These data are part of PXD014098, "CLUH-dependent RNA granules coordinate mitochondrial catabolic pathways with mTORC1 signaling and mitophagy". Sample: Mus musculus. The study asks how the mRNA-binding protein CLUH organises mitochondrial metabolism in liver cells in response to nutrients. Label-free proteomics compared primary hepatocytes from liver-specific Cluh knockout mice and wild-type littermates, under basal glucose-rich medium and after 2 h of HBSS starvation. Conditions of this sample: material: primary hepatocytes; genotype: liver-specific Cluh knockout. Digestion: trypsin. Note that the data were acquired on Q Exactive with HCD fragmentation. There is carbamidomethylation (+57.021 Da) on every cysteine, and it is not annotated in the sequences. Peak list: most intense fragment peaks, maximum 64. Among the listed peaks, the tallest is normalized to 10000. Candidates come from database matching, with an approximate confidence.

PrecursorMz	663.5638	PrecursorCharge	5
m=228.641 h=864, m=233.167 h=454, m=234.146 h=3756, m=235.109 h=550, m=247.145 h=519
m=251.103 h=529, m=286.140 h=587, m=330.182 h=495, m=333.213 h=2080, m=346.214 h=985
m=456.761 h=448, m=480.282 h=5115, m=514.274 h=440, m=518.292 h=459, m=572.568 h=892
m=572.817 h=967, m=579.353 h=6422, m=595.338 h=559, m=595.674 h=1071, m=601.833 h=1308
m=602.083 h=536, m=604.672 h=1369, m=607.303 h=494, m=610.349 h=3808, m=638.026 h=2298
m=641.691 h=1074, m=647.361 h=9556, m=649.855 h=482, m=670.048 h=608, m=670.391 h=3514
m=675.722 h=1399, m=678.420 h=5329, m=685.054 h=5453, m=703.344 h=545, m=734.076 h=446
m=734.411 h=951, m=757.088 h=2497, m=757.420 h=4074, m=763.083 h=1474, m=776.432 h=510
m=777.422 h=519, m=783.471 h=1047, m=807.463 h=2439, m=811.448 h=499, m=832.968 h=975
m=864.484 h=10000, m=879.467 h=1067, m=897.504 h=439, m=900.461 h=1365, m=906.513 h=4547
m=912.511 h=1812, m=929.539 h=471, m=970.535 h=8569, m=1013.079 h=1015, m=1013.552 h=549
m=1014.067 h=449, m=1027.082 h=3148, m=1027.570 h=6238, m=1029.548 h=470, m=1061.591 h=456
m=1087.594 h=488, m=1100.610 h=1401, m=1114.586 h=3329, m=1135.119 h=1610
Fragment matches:
mz,ion
234.146,y2 +SK
333.213,y3 +V
480.282,y4 +F
579.353,y5 +V
678.420,y6 +V
807.463,y7 +E
864.484,y8 +G
514.274,y9(2+) +Y
1114.586,y10 +S
670.391,b6
783.471,b7 +I
912.511,b8 +E
456.761,b8(2+)
776.432,b13(2+)
832.968,b14(2+) +L
906.513,b15(2+) +F
604.672,b15(3+)
970.535,b16(2+) +Q
647.361,b16(3+)
1027.082,b17(2+) +L
685.054,b17(3+)
1100.610,b18(2+) +F
734.076,b18(3+)
763.083,b19(3+) +S
879.467,b22(3+) +YGE
1027.570,b26(3+)
897.504,b15-H2O(2+)
1135.119,b19-H2O(2+)
235.109,FS internal
247.145,VF internal
251.103,SY internal
286.140,GEV internal
346.214,VVF internal
734.411,b18(3+) iso1
Peptide call: VRVSVEIEKPREELFQLFSYGEVVFVSK
Certainty: 99%
Error: +2.1 ppm; Explained intensity: 76%; Bonds covered: 17 of 27; Protein's organism: Mus musculus; Measured neutral mass: 3312.783 Da; Residues the ladder does not order: V1-E6, K9-E13, S27-K28